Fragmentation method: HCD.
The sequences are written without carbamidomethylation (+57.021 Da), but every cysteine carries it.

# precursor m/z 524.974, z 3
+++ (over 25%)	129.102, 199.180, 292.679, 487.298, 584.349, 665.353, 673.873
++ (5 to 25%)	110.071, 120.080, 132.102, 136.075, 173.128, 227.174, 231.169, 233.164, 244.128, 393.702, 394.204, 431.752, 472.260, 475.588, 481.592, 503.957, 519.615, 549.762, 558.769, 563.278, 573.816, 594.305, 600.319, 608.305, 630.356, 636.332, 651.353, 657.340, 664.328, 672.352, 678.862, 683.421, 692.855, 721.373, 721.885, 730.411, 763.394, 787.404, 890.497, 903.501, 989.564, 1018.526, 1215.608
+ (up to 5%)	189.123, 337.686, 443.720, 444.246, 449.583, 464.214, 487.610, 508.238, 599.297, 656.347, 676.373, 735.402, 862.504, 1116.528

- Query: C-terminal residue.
  Arginine, written R.

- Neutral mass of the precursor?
  M = (m/z − 1.00728) × 3 = 1571.900 Da.

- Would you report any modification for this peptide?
  Negative.

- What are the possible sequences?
  LISLKDGYVPPKSR, probability 99%

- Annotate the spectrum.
  487.298 = y4, 584.349 = y5, 292.679 = y5 2+, 683.421 = y6, 903.501 = y8, 1018.526 = y9, 573.816 = y10 2+, 630.356 = y11 2+, 673.873 = y12 2+, 449.583 = y12 3+, 730.411 = y13 2+, 227.174 = b2, 890.497 = b8, 989.564 = b9, 665.353 = y12-NH3 2+, 199.180 = a2, 862.504 = a8, 244.128 = int KD, 444.246 = int SLKD, 464.214 = int KDGY, 136.075 = imm. Y